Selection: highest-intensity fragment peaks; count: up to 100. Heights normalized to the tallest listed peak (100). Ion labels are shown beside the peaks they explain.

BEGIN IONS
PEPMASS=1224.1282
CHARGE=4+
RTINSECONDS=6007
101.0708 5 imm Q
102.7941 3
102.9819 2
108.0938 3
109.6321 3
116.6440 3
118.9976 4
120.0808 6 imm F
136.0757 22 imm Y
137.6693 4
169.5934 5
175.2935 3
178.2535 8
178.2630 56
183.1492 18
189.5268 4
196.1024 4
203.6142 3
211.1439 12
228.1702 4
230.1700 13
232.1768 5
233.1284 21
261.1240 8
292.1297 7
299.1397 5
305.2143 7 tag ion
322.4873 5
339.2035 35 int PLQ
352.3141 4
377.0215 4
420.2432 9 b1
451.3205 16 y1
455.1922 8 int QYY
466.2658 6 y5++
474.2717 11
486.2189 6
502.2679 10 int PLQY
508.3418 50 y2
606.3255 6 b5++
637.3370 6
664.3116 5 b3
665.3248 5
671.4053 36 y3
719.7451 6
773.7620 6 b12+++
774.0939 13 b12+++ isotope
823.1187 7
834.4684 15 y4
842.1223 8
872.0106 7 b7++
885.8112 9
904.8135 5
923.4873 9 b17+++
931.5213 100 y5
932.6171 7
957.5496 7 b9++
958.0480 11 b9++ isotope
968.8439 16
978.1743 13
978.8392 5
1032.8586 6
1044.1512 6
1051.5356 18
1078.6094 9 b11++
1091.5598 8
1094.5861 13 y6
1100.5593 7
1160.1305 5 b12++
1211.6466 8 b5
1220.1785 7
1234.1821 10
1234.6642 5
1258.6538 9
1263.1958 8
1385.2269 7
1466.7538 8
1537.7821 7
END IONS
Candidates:
1. [+304.2071]-DEDK[+304.2071]DK[+304.2071]VGNIEYFGMGGYYGFPLQYYPYYGK[+304.2071]	90%
Modified residues: a TMTpro tag on the N-terminus, a TMTpro tag on K4, a TMTpro tag on K6 and a TMTpro tag on K31; Elemental formula: C206[13C]28H334N40[15N]8O63S; Theoretical neutral mass: 4892.4830 Da; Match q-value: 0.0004; Precursor neutral mass: 4892.484 Da; Order not fixed by the main ion series: E2-D3, K4-D5, K6-V7, G8-N9, I10-E11, F13-G17, Y18-Y25

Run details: Sample source (organism): Mus musculus. Digestion protease: trypsin. Instrument and fragmentation method: Orbitrap Fusion Lumos, HCD.